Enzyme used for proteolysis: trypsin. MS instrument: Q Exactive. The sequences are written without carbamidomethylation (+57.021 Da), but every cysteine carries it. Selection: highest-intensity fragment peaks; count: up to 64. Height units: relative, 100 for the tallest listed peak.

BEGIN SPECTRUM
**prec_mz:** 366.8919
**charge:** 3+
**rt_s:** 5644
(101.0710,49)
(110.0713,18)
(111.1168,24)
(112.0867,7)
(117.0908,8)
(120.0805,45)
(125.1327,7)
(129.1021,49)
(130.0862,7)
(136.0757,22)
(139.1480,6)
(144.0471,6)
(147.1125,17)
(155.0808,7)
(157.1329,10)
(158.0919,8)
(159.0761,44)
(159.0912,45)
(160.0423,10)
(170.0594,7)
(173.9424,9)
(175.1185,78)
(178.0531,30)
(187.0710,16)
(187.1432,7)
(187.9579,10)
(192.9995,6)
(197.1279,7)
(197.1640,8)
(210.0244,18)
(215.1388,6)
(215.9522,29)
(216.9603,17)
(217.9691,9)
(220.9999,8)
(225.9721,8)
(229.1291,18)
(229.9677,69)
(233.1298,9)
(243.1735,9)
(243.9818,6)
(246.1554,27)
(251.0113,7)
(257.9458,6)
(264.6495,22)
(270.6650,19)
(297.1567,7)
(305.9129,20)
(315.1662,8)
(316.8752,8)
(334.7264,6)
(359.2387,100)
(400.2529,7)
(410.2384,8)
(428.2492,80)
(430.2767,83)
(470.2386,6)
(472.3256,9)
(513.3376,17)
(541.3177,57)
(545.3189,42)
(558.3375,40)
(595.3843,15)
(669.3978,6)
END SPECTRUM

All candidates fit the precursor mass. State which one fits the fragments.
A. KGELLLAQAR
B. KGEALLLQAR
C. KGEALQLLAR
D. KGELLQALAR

Final answer: D, KGELLQALAR.

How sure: confident, 99%
Interpreted peaks:
175.1185,y1
246.1554,y2
359.2387,y3
430.2767,y4
558.3375,y5
315.1662,b3
428.2492,b4
669.3978,b6
158.0919,y1-NH3
229.1291,y2-NH3
297.1567,b3-H2O
410.2384,b4-H2O
400.2529,a4
101.0710,imm(Q)
112.0867,imm(R-NH3)